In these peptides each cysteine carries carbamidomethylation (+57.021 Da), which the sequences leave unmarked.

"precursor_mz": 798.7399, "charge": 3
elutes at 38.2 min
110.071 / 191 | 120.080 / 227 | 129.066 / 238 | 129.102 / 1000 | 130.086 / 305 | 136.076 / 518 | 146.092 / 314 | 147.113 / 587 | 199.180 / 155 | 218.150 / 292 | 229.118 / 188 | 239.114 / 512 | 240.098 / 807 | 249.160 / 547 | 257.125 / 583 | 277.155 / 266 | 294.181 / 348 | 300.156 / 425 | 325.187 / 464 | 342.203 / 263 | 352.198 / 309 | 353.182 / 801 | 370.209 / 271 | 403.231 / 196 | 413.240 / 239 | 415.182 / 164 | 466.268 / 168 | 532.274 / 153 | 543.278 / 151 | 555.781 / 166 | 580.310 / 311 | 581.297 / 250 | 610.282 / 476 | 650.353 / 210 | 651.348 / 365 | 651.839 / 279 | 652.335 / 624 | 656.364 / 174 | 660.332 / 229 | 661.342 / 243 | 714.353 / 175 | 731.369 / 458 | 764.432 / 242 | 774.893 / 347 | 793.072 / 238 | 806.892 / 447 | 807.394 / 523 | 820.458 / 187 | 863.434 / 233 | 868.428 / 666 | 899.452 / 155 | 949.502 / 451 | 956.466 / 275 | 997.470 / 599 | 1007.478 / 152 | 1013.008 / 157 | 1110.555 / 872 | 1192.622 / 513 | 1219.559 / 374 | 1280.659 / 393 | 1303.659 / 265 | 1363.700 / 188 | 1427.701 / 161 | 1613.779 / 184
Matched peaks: y1 +K 147.113; y2 +A 218.150; y4 +NA 403.231; y5 +E 532.274; y6 +Q 660.332; y7 +A 731.369; y8 +H 868.428; y9 +E 997.470; y10 +I 1110.555; y10(2+) 555.781; y12 +GI 1280.659; y13 +M[Oxidation] 1427.701; y13(2+) 714.353; y15(2+) +GQ 806.892; y16(2+) +I 863.434; y18(2+) +DA 956.466; y19(2+) +I 1013.008; b2 +QQ 257.125; b3 +I 370.209; y1-H2O 129.102; y1-NH3 130.086; y13-CH4SO 1363.700; y15-CH4SO(2+) 774.893; b2-H2O 239.114; b2-NH3 240.098; b3-H2O 352.198; b3-NH3 353.182; b4-NH3 466.268; b5-H2O 580.310; b5-NH3 581.297; b6-H2O 651.348; b6-NH3 652.335; b7-H2O 764.432; prec-NH3(3+) 793.072; int. ID 229.118; int. IDA 300.156; int. IID 342.203; int. IIDA 413.240; H immonium 110.071; y15(2+) isotope 807.394
Proposed sequence: QQIIDAIGQM[Oxidation]GIIEHAQENAAK, very high
Modified residues: oxidation on M10; Molecular formula: C101H168N30O35S; Monoisotopic mass: 2393.2009 Da; Precursor error: -1.3 ppm; Matched intensity: 68%; Neutral mass: 2393.198 Da
Looks chimeric with: KLDADILMASDPDADRVGMACK (3+, m/z 798.05): b5 543.278; b6 656.364; y9 1007.478; y11 1219.559

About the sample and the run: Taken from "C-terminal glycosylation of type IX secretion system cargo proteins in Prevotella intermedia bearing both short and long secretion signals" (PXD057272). Organism of origin: Prevotella intermedia ATCC 25611 = DSM 20706. Recorded for this sample: strain: ATCC 25611; medium: brain-heart infusion and tryptic soy broth with hemin, vitamin K and cysteine; time: 24 h growth. Digested with trypsin. Spectrometer: Orbitrap Fusion Lumos.